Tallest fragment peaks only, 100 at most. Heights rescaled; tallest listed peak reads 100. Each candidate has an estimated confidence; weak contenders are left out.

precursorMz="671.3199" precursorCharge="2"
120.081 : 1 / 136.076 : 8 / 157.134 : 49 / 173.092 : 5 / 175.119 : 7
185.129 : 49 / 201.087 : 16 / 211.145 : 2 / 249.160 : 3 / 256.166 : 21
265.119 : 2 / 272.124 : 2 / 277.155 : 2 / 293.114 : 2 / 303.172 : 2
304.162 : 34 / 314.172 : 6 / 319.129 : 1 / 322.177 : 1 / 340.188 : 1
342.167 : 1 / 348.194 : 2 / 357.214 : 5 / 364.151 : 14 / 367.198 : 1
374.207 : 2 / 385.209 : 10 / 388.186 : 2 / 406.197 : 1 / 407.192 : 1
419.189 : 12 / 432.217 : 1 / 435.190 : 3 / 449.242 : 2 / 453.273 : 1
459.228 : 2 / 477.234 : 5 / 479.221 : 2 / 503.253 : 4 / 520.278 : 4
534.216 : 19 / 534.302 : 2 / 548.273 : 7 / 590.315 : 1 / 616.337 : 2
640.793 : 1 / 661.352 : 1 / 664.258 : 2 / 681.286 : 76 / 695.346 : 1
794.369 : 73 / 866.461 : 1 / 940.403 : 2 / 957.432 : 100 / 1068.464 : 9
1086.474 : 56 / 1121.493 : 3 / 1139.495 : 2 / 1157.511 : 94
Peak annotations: 175.119 (y1 +R), 304.162 (y2 +E), 419.189 (y3 +D), 534.216 (y4 +D), 681.286 (y5 +F), 794.369 (y6 +L), 957.432 (y7 +Y), 479.221 (y7++), 1086.474 (y8 +E), 1157.511 (y9 +A), 185.129 (b2 +AL), 256.166 (b3 +A), 385.209 (b4 +E), 548.273 (b5 +Y), 661.352 (b6 +L), 664.258 (y5-NH3), 940.403 (y7-NH3), 1068.464 (y8-H2O), 1139.495 (y9-H2O), 367.198 (b4-H2O), 157.134 (a2), 357.214 (a4), 520.278 (a5), 173.092 (internal AE-CO), 201.087 (internal AE), 249.160 (internal YL-CO), 265.119 (internal EY-CO), 277.155 (internal YL), 293.114 (internal EY), 314.172 (internal LAE), 364.151 (internal AEY), 388.186 (internal EYL-H2O), 406.197 (internal EYL), 477.234 (internal LAEY), 120.081 (imm(F)), 136.076 (imm(Y))
Plausible peptides:
  ALAEYLFDDER (0.99)
Modified residues: none
Formula: C60H88N14O21
Monoisotopic mass: 1340.6248 Da
Mass error: +0.3 ppm
Explained intensity: 94%
Bond coverage: 9 of 10
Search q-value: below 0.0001
Protein: Chaperone protein ClpB (clpB, A0A0D8FVV8)
Residues: 608-618
Organism: Ferrimicrobium acidiphilum
Measured neutral mass: 1340.625 Da

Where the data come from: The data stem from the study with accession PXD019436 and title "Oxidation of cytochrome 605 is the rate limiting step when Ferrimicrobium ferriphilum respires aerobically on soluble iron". This one is from Ferrimicrobium acidiphilum DSM 19497. The study asks which respiratory proteins let the acidophilic actinobacterium Ferrimicrobium acidiphilum oxidise extracellular ferrous iron, combining in situ absorbance kinetics on intact cells with genomic and proteomic analysis. For the proteome, a single cell pellet was digested and fractionated offline into 12 fractions, each analysed by LC-MS/MS. Proteins were proteolysed with trypsin. Fragment spectra were generated by HCD and measured on Orbitrap Fusion.